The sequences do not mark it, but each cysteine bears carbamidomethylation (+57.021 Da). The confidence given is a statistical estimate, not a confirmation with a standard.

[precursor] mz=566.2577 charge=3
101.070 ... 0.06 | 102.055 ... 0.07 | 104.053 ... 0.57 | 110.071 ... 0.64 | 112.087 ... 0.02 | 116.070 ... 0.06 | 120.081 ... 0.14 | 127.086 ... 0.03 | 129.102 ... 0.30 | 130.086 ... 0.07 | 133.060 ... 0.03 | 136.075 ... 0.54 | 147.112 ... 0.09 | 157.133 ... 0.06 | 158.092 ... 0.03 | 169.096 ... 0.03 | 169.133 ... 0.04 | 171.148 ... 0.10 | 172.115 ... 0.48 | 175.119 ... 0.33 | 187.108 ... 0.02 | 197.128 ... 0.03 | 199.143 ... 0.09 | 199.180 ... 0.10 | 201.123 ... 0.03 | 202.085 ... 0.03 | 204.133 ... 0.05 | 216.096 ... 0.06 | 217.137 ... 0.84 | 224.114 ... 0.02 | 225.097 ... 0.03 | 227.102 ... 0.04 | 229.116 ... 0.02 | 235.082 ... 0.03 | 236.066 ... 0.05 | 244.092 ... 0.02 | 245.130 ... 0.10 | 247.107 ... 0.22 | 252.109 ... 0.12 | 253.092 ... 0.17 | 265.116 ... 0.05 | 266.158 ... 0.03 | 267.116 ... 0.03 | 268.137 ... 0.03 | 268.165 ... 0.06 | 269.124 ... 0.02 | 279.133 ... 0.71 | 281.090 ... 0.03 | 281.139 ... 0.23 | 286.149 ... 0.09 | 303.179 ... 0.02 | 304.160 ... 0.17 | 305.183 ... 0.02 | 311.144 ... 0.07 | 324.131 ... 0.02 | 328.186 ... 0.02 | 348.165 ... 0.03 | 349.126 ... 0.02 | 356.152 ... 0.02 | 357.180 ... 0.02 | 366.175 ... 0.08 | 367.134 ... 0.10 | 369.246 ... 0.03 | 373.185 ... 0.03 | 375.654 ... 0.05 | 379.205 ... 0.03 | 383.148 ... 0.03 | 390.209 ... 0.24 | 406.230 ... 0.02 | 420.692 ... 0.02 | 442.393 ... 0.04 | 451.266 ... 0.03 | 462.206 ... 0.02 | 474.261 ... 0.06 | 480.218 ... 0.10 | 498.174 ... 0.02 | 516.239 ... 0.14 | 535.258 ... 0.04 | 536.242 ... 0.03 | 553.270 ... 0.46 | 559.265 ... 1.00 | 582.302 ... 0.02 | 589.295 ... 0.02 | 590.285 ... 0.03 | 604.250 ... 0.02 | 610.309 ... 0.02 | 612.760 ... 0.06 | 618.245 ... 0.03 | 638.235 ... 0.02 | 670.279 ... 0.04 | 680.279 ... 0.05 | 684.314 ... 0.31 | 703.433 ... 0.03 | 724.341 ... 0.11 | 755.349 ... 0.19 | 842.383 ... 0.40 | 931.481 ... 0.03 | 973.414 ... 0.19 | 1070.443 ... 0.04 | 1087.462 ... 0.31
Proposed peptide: MIIN(deam)HNMSAMYSQR
Confidence: firm
Modifications: deamidation on N4
Formula: C70H113N21O22S3
Calculated mass: 1695.7531 Da
Backbone bonds with an ion: 12 of 13
Source protein: Flagellin (HMPREF9195_00385, A0AA87NND2)
Precursor neutral mass: 1695.751 Da
Order taken from the database: M1-I2
Interpreted peaks: [(217.137, "a2"), (110.071, "Imm-H"), (104.053, "Imm-M"), (136.075, "Imm-Y"), (553.270, "y4"), (842.383, "y7"), (175.119, "y1"), (1087.462, "y9"), (684.314, "y5"), (390.209, "y3"), (755.349, "y6"), (973.414, "y8"), (253.092, "internal N(deam)H"), (252.109, "internal HN"), (724.341, "b6"), (480.218, "internal IN(deam)HN"), (245.130, "b2"), (367.134, "internal N(deam)HN"), (286.149, "y2-NH3"), (366.175, "internal IN(deam)H"), (612.760, "y10++"), (101.070, "Imm-Q"), (216.096, "internal SQ"), (1070.443, "y9-NH3"), (535.258, "y4-H2O"), (670.279, "y11++"), (373.185, "y3-NH3"), (158.092, "y1-NH3"), (201.123, "internal IN(deam)-CO"), (536.242, "y4-NH3"), (383.148, "internal HNM"), (225.097, "internal N(deam)H-CO"), (268.137, "y4-H2O++"), (498.174, "internal N(deam)HNM"), (112.087, "Imm-R-NH3"), (303.179, "y2"), (224.114, "internal HN-CO"), (582.302, "a5"), (604.250, "y10-NH3++"), (610.309, "b5"), (229.116, "internal IN(deam)")]

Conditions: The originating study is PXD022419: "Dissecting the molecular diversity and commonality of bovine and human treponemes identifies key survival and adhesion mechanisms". Sample details: material: cell pellet. The protein sample was treated with trypsin for digestion. The instrument in this experiment was Q Exactive.